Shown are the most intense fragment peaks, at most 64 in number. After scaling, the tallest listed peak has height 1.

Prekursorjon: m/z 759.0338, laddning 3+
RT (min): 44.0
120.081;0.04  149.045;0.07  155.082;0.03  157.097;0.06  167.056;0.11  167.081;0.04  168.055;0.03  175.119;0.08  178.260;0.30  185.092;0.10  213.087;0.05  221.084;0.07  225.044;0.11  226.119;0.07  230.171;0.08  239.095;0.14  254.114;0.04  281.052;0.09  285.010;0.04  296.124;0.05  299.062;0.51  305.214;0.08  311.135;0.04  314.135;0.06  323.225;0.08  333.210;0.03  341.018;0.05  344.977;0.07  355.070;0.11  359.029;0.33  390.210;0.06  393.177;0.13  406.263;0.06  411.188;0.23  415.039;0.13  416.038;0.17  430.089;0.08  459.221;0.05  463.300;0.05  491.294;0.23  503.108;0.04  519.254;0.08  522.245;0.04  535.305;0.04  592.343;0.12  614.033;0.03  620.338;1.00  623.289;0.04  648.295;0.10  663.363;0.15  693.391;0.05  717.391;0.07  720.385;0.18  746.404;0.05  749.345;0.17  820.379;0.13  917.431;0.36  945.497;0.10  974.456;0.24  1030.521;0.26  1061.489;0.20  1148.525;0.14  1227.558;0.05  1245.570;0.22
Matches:
#1 [TMTpro]-WEPPTDPSSGPATEESQR (prob. 0.99)
Molecular formula: C91[13C]7H148N24[15N]2O36; Monoisotopic mass: 2274.0725 Da; Matched intensity: 56%; Cleavages seen: 14 of 17; Protein match: Xin actin-binding repeat-containing protein 1 (Xirp1, O70373); Location: 950-967; Species: Mus musculus
Assigned peaks:
- 155.082: GP internal
- 157.097: PS-28 internal
- 167.081: PS-18 internal
- 175.119: y1
- 185.092: PS internal
- 213.087: DP internal
- 226.119: GPA internal
- 296.124: PTD-18 internal
- 305.214: whole tag
- 314.135: PTD internal
- 390.210: y3
- 411.188: PPTD internal
- 459.221: y8^2
- 463.300: a1
- 491.294: b1
- 519.254: y4
- 522.245: y10-18^2
- 592.343: a2
- 620.338: b2
- 623.289: y12^2
- 648.295: y5
- 717.391: b3
- 749.345: y6
- 820.379: y7
- 917.431: y8
- 974.456: y9
- 1030.521: b6
- 1061.489: y10
- 1148.525: y11
- 1227.558: y12-18
- 1245.570: y12

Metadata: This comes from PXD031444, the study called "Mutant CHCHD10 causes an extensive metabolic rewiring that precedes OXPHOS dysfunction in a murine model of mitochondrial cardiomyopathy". The biological material was derived from Mus musculus. Sample conditions: material: heart. Digestion of the proteins employed trypsin. Spectra were acquired by HCD fragmentation; the instrument was Orbitrap Fusion Lumos.